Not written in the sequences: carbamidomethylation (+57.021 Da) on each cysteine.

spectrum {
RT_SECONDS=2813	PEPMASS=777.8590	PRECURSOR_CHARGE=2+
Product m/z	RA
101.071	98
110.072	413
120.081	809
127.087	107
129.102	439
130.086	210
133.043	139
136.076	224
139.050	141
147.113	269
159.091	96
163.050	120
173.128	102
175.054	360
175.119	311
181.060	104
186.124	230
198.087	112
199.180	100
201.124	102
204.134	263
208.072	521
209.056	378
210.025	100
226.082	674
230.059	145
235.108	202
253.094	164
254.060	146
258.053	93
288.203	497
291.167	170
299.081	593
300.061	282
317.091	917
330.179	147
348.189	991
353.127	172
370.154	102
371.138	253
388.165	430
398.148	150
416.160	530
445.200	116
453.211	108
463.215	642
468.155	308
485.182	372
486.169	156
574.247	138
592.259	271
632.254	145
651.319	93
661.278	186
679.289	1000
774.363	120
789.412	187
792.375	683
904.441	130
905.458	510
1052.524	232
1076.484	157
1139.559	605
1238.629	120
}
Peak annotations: 147.113 -> y1 +K, 204.134 -> y2 +G, 291.167 -> y3 +S, 348.189 -> y4 +G, 463.215 -> y5 +D, 592.259 -> y6 +E, 679.289 -> y7 +S, 792.375 -> y8 +L, 905.458 -> y9 +L, 1052.524 -> y10 +F, 1139.559 -> y11 +S, 1238.629 -> y12 +V, 317.091 -> b2 +[Acetyl]-CN, 416.160 -> b3 +V, 129.102 -> y1-H2O, 130.086 -> y1-NH3, 186.124 -> y2-H2O, 330.179 -> y4-H2O, 445.200 -> y5-H2O, 574.247 -> y6-H2O, 661.278 -> y7-H2O, 774.363 -> y8-H2O, 299.081 -> b2-H2O, 300.061 -> b2-NH3, 398.148 -> b3-H2O, 485.182 -> b4-H2O, 486.169 -> b4-NH3, 632.254 -> b5-H2O, 175.054 -> a1, 388.165 -> a3, 173.128 -> internal LS-CO, 201.124 -> internal LS, 235.108 -> internal SF, 120.081 -> immonium F, 133.043 -> immonium C(cam)
Candidate: [Acetyl]-CNVSFLLSEDGSGK, probability 0.99
PTMs: acetylation on the N-terminus | Molecular formula: C65H103N17O25S | Calculated mass: 1553.7032 Da | Precursor error: +0.2 ppm | Protein: Hexokinase-1 (HK1, P19367) | Organism: Homo sapiens | Residues whose order the peaks leave open: C1-N2

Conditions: Sample origin: Homo sapiens. Experimental condition: material: ejaculated spermatozoa. The proteins were cleaved with trypsin. Peptides were fragmented with HCD.